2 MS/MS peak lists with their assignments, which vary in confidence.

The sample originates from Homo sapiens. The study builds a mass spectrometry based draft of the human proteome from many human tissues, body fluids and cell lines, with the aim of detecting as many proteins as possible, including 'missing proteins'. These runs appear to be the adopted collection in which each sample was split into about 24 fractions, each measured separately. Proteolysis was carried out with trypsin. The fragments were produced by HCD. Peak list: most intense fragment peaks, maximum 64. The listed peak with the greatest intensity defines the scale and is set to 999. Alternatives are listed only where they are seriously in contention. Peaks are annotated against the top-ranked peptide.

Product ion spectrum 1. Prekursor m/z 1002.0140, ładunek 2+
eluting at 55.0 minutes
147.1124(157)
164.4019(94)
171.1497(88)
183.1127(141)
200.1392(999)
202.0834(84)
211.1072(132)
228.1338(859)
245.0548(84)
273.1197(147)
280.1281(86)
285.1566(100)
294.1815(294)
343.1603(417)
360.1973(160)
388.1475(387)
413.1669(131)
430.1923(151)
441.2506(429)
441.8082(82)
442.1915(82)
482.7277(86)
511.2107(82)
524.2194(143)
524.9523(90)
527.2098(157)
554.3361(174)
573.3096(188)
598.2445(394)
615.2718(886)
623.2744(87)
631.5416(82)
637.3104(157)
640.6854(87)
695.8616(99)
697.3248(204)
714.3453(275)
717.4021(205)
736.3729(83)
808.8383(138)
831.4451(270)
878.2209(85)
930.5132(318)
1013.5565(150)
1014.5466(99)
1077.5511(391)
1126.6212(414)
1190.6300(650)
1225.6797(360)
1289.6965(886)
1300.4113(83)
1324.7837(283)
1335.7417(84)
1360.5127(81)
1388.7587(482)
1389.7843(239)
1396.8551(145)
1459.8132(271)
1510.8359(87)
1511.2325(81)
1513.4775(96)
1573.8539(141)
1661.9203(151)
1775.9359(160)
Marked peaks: 147.1124 y1 | 200.1392 a2 | 202.0834 internal SN | 211.1072 b2-NH3 | 228.1338 b2 | 273.1197 internal SNA | 285.1566 internal NAV | 294.1815 y2 | 343.1603 b3 | 360.1973 internal VIM(ox) | 388.1475 internal DSNA | 413.1669 b4-NH3 | 430.1923 b4 | 441.2506 y3 | 524.2194 internal M(ox)VNY | 527.2098 b5-NH3 | 554.3361 y4 | 598.2445 b6-NH3 | 615.2718 b6 | 697.3248 b7-NH3 | 714.3453 b7 | 717.4021 y5 | 831.4451 y6 | 930.5132 y7 | 1077.5511 y8 | 1190.6300 y9 | 1289.6965 y10 | 1388.7587 y11 | 1459.8132 y12 | 1573.8539 y13 | 1775.9359 y15
Proposed peptide: NLDSNAVVIM(ox)VNYIFFK
Chance of being right: 0.99
Not ruled out: none

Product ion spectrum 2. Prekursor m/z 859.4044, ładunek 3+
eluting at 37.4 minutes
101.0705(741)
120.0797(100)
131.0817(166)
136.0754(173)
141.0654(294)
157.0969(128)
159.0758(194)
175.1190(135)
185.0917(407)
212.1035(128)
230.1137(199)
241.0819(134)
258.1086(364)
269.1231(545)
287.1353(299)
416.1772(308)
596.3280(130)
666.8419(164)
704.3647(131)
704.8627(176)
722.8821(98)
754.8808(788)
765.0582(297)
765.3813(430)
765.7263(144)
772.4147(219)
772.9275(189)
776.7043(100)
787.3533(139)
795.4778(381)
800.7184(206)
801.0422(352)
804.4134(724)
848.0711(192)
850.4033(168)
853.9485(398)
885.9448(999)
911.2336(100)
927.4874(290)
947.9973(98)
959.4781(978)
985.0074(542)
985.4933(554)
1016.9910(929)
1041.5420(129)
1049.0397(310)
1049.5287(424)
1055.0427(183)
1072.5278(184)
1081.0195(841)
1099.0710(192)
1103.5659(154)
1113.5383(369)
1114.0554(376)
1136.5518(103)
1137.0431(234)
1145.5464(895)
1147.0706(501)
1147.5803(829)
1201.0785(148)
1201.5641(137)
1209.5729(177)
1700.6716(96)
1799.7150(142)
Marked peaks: 101.0705 imm(Q) | 120.0797 imm(F) | 131.0817 a2 | 136.0754 imm(Y) | 141.0654 b2-H2O | 159.0758 b2 | 175.1190 y1 | 212.1035 internal TQ-H2O | 230.1137 internal TQ | 258.1086 internal QE | 269.1231 b3-H2O | 287.1353 b3 | 416.1772 b4 | 596.3280 y10++ | 704.3647 y12++ | 704.8627 y12++ isotope | 722.8821 y13-CH4SO++ | 754.8808 y13++ | 772.4147 y14-CH4SO++ | 804.4134 y14++ | 853.9485 y15-CH4SO++ | 885.9448 y15++ | 927.4874 y16-CH4SO++ | 959.4781 y16++ | 1016.9910 y17++ | 1081.0195 y18++ | 1113.5383 y19-CH4SO++ | 1136.5518 y19-H2O++ | 1137.0431 y19-NH3++ | 1145.5464 y19++ | 1201.0785 y20-NH3++ | 1201.5641 b21++ | 1209.5729 y20++
Proposed peptide: GTQEQDFYVTSETVVRVPM(ox)MSR
Chance of being right: 0.60
Not ruled out: GTQEQDFYVTSETVVRVPMM(ox)SR, probability 0.40